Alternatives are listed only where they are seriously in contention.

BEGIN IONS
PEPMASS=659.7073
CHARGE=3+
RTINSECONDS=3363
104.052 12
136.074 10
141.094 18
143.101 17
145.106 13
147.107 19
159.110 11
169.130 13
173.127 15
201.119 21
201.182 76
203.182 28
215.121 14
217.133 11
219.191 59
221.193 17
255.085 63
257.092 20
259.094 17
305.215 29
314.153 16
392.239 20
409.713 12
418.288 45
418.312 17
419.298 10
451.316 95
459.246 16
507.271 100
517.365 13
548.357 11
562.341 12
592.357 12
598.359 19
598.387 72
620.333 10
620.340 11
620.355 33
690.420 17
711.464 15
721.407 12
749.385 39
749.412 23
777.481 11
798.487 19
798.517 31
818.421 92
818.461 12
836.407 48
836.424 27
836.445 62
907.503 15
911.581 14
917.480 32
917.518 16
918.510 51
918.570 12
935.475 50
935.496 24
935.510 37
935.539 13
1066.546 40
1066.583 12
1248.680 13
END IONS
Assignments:
- 104.052: imm(M)
- 392.239: b1
- 451.316: y1
- 507.271: b2
- 562.341: y7-H2O++
- 592.357: a3
- 598.387: y2
- 620.355: b3
- 711.464: y3
- 749.385: b4
- 798.517: y4
- 818.421: b5-H2O
- 836.424: b5
- 907.503: a6
- 911.581: y5
- 917.480: b6-H2O
- 935.496: b6
- 1066.546: b7
Matches:
#1 (itraq8)-SDLESVMISIFK(itraq8) 0.99
Formula: C75[13C]14H149N19[15N]2O26S
Precursor error: -5.7 ppm
Backbone bonds with an ion: 11 of 11
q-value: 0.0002
Source protein: TLDc domain-containing protein (Ahy_A06g028315, A0A445CQS7)
Protein positions: 119-130
Measured neutral mass: 1976.100 Da
Order taken from the database: none

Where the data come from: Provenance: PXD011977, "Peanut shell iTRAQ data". Sample organism: Arachis hypogaea. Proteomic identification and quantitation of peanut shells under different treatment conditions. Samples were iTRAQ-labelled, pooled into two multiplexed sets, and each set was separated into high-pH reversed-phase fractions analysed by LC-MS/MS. Conditions of this sample: run type: fraction series; material: shell; extract: high-pH reversed-phase peptide fraction; itraq channels: mixed treatment conditions. Enzymatic digestion was performed using trypsin. Instrument for these spectra: TripleTOF 5600.